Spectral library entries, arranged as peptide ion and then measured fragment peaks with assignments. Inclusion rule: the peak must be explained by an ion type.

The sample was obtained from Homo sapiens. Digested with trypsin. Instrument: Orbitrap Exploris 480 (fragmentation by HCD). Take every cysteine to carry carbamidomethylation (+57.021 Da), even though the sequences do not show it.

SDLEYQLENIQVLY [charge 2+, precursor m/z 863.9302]
* 136.076,872 imm(Y)
* 182.082,632 y1
* 185.165,517 VL-28 internal
* 200.140,408 NI-28 internal
* 203.067,210 b2
* 213.160,409 VL internal
* 215.140,263 LE-28 internal
* 228.135,503 NI internal
* 242.150,340 QL internal
* 243.135,647 LE internal
* 244.093,189 EN internal
* 292.130,263 YQ internal
* 295.166,999 y2
* 298.141,138 b3-18
* 316.151,648 b3
* 339.167,193 LEN-18 internal
* 341.218,189 IQV internal
* 356.194,248 NIQ internal
* 357.176,274 LEN internal
* 427.183,164 b4-18
* 445.193,825 b4
* 455.261,151 NIQV internal
* 470.261,171 LENI internal
* 485.237,236 QLEN internal
* 534.255,181 LEYQ internal
* 608.256,399 b5
* 736.315,490 b6
* 849.400,470 b7
* 978.442,392 b8
* 1075.456,250 b9-17
* 1092.484,527 b9
* 1188.544,187 b10-17
* 1205.569,768 b10
Estimated confidence: almost certain, 99%

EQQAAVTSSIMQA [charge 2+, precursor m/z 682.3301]
* 173.129,84 VT-28 internal
* 200.104,702 y2-18
* 201.088,581 y2-17
* 201.124,83 VT internal
* 218.114,515 y2
* 240.099,630 b2-18
* 257.125,145 QQ internal
* 258.109,191 b2
* 260.107,519 MQ internal
* 332.128,235 y3-17
* 349.155,249 y3
* 368.157,999 b3-18
* 386.169,77 b3
* 439.195,333 b4-18
* 457.205,94 b4
* 510.231,328 b5-18
* 528.242,257 b5
* 609.300,180 b6-18
* 610.289,87 b6-17
* 627.311,402 b6
* 710.348,174 b7-18
* 728.358,159 b7
* 884.411,171 b9-18
* 902.423,80 b9
* 997.497,103 b10-18
Estimated confidence: almost certain, 99%

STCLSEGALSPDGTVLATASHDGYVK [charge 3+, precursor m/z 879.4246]
* 129.102,272 y1-18
* 133.043,972 imm(C(cam))
* 136.076,399 imm(Y)
* 147.113,285 y1
* 171.077,147 b2-18
* 189.087,122 b2
* 201.124,197 LS internal
* 213.087,127 PD internal
* 240.098,305 EGA-18 internal
* 242.150,133 GAL internal
* 246.127,285 CL-28 internal
* 258.109,391 EGA internal
* 274.122,209 CL internal
* 329.182,119 GALS internal
* 331.107,594 b3-18
* 345.140,141 SEGA internal
* 349.118,409 b3
* 361.154,149 CLS internal
* 371.192,211 EGAL internal
* 466.266,131 y4
* 581.294,147 y5
* 718.352,127 y6
* 805.385,336 y7
* 806.902,159 y16-18(2+)
* 815.908,772 y16(2+)
* 850.414,125 y17-18(2+)
* 859.424,448 y17(2+)
* 876.425,218 y8
* 915.965,127 y18(2+)
* 977.470,508 y9
* 980.003,183 y20(2+)
* 1048.507,831 y10
* 1161.592,708 y11
* 1260.668,329 y12
* 1418.731,255 y14
* 1612.788,130 y16-18
* 1630.809,999 y16
* 1717.837,274 y17
Estimated confidence: almost certain, 99%

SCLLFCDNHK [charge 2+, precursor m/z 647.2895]
* 120.081,67 imm(F)
* 129.103,66 y1-18
* 133.043,60 imm(C(cam))
* 147.113,68 y1
* 199.181,72 LL-28 internal
* 220.076,153 a2
* 227.176,39 LL internal
* 246.128,126 CL-28 internal
* 248.071,999 b2
* 252.110,35 NH internal
* 266.163,61 y2-18
* 274.123,61 CL internal
* 284.173,127 y2
* 343.144,46 b3-18
* 361.155,496 b3
* 381.190,49 y3-17
* 387.207,41 CLL internal
* 398.216,123 y3
* 474.239,49 b4
* 513.243,73 y4
* 655.262,44 y5-18
* 656.247,70 y5-17
* 673.274,315 y5
* 802.331,83 y6-18
* 803.315,114 y6-17
* 820.342,854 y6
* 915.416,60 y7-18
* 916.399,106 y7-17
* 933.427,671 y7
* 1028.495,44 y8-18
* 1029.489,102 y8-17
* 1046.510,434 y8
Estimated confidence: almost certain, 99%